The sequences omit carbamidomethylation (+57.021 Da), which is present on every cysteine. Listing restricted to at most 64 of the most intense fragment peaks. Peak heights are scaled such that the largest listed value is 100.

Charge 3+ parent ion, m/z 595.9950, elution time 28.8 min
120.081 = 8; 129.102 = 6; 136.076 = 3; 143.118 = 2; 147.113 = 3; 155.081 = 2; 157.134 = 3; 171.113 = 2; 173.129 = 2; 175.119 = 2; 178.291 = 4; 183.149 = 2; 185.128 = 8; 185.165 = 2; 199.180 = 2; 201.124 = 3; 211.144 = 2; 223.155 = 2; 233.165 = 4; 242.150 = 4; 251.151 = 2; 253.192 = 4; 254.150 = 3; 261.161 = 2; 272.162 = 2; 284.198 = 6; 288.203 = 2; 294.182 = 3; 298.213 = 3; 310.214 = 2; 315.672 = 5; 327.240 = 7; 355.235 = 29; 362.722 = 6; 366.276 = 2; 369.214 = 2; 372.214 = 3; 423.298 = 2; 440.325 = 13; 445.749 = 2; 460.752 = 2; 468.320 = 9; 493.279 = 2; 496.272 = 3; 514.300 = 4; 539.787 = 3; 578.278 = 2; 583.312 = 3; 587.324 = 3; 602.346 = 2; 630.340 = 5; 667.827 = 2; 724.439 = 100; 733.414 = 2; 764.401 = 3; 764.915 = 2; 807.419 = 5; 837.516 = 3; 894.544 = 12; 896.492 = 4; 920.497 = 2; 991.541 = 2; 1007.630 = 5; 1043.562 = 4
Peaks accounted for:
m/z 147.11: y_1
m/z 294.18: y_2
m/z 896.49: y_7
m/z 1043.56: y_8
m/z 251.15: b_2
m/z 493.28: b_4
m/z 630.34: b_5
m/z 315.67: b_5++
m/z 372.21: b_6++
m/z 445.75: b_7++
m/z 583.31: b_9++
m/z 129.10: y_1-H2O
m/z 223.16: a_2
m/z 602.35: a_5
m/z 120.08: F immonium
Call: HILEHIFFQVVEFK, probable
Theoretical neutral mass: 1784.9614 Da; Intensity explained: 15%; Bonds covered: 8 of 13; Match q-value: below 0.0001; Protein's organism: Mus musculus; Observed mass: 1784.963 Da
Probably mixed in: LALGIPLPELR/2 at m/z 596.38, with y_1 175.12, b_2 185.13, y_2 288.20, b_3 298.21, b_4 355.24, b_5 468.32, y_4 514.30, y_6 724.44, y_8 894.54, y_9 1007.63

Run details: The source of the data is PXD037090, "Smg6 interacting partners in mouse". The biological source of the sample is Mus musculus. Adult mouse testis lysate in nondenaturing buffer; IP with anti-SMG6, anti-SMG7 or rabbit IgG on Dynabeads Protein G; washed; nanoLC (C18, 30 min gradient) Orbitrap MS with HCD data-dependent acquisition. Sample details: material: chromatoid body from testis; genotype: Smg6 germ-cell conditional knockout (Ngn3-Cre); extract: DDX4 immunoprecipitation (chromatoid body isolation). The sample was digested using trypsin. Spectra from LTQ Orbitrap Elite, fragmentation method HCD.